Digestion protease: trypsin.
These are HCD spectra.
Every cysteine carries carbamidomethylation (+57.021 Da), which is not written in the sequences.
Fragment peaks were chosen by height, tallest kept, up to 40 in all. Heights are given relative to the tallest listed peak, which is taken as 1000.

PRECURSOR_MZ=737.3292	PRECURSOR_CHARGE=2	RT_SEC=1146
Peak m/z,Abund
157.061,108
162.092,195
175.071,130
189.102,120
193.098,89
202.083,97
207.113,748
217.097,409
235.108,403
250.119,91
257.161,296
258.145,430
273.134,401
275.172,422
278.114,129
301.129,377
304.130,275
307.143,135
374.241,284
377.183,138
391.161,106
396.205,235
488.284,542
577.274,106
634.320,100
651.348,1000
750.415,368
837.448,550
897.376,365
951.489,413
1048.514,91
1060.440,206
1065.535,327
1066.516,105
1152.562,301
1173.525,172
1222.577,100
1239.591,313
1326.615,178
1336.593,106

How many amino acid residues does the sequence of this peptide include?
Length: 11 residues.

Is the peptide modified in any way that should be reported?
Negative.

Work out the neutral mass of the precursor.
In daltons, 1472.644, from (m/z − 1.00728) × 2.

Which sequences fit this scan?
HYIYPNESYCK [secure, 99%]

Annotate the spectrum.
273.134 → a2
301.129 → b2
897.376 → y7
396.205 → b3-H2O
1060.440 → y8
1173.525 → y9
307.143 → y2
577.274 → b4
1336.593 → y10

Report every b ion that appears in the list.
b2 and b4.

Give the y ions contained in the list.
y2, y7, y8, y9 and y10.